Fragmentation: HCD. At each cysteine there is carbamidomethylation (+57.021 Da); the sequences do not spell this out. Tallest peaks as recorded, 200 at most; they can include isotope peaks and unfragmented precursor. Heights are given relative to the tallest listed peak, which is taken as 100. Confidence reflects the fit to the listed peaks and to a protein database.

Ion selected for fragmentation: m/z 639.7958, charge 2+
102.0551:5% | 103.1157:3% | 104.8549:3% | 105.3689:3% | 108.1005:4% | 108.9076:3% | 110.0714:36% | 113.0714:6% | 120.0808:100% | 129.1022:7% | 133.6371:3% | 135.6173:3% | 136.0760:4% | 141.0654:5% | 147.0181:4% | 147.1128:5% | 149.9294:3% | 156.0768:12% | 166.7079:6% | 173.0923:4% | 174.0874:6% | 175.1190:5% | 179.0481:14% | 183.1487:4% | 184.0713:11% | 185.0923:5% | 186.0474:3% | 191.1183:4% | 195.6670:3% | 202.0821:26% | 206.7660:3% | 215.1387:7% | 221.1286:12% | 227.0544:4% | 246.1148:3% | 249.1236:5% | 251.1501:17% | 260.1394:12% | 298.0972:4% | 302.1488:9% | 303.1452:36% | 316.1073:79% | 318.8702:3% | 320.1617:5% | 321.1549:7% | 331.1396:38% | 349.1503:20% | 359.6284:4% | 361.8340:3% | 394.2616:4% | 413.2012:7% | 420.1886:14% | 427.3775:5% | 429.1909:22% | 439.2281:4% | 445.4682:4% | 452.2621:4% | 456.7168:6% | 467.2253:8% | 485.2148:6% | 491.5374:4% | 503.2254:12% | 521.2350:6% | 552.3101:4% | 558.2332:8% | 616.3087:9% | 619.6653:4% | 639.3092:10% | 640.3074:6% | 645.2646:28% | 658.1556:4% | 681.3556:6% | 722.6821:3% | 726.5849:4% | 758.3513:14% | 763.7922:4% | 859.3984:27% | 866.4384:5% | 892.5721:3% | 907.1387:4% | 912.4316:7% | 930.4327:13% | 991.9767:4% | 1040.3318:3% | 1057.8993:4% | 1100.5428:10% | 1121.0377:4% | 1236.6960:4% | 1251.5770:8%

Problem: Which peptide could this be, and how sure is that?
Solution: (+43.01)-GTFATLSELHC
Confidence in the match: very high
Other possibilities: nothing close

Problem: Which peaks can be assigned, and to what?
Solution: 179.0481 y1, 316.1073 y2, 429.1909 y3, 558.2332 y4, 645.2646 y5, 758.3513 y6, 859.3984 y7, 930.4327 y8, 202.0821 b2, 349.1503 b3, 420.1886 b4, 521.2350 b5, 1100.5428 b10, 298.0972 y2-H2O, 912.4316 y8-H2O, 456.7168 y8-H2O(2+), 184.0713 b2-H2O, 331.1396 b3-H2O, 503.2254 b5-H2O, 616.3087 b6-H2O, 174.0874 a2, 321.1549 a3, 173.0923 int. AT, 215.1387 int. TL, 221.1286 int. TF-CO, 249.1236 int. TF, 251.1501 int. LH, 302.1488 int. TFA-H2O, 320.1617 int. TFA, 467.2253 int. SELH, 102.0551 immonium E, 110.0714 immonium H, 120.0808 immonium F